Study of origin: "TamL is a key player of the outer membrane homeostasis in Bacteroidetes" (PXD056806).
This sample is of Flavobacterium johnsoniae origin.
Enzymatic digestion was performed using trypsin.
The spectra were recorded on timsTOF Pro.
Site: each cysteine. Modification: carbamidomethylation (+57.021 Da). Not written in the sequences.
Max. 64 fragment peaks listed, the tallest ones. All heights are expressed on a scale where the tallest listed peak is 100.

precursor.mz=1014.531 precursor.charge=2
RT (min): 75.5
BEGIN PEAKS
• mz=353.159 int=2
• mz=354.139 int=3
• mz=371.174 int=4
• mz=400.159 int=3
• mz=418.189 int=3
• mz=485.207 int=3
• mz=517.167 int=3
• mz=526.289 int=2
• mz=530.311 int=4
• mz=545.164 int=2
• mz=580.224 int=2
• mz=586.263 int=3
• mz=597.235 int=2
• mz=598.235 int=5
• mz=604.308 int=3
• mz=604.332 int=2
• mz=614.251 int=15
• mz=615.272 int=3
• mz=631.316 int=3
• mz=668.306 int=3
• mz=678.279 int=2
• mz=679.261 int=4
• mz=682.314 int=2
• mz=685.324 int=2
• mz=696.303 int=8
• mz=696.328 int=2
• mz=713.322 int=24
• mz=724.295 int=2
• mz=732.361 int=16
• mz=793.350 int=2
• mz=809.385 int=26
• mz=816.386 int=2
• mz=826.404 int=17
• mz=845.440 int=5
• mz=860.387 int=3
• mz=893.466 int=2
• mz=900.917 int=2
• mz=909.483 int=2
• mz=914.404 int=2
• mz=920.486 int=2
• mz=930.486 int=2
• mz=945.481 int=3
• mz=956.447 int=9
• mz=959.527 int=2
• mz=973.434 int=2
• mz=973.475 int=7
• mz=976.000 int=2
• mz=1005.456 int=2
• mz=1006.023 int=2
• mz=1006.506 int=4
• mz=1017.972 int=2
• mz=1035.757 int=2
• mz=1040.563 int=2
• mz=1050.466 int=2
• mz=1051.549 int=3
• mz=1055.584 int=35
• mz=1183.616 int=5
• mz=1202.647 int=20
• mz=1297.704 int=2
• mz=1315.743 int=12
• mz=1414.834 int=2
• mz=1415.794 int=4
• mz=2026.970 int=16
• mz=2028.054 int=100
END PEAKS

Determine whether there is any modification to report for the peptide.
No.

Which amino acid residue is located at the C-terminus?
That is arginine (R).

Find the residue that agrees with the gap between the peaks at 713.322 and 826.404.
The distance between the peaks is 113.082, which fits the residue mass of leucine or isoleucine (L/I), 113.084.

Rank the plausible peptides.
1. NGAQNEVIFPIISDGNAIR - high, 99%

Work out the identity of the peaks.
530.311 → y5+
732.361 → y7+
845.440 → y8+
1055.584 → y10+
1202.647 → y11+
1315.743 → y12+
893.466 → y16++
371.174 → b4+
485.207 → b5+
614.251 → b6+
713.322 → b7+
826.404 → b8+
973.475 → b9+
1183.616 → b11+
1297.704 → y12-H2O+
920.486 → y17-NH3++
353.159 → b4-H2O+
354.139 → b4-NH3+
597.235 → b6-NH3+
696.303 → b7-NH3+
809.385 → b8-NH3+
956.447 → b9-NH3+
685.324 → a7+
945.481 → a9+
1006.023 → p-NH3++
2028.054 → p+
526.289 → internal PIISD

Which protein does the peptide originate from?
RagB/SusD domain protein (Fjoh_1406, A5FK32), residues 294 to 312.

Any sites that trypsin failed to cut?
Count: 0.

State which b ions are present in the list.
b4, b5, b6, b7, b8, b9 and b11.

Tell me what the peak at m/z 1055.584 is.
The ion at m/z 1055.584 is y10+, corresponding to the last 10 residues (PIISDGNAIR), charge 1+.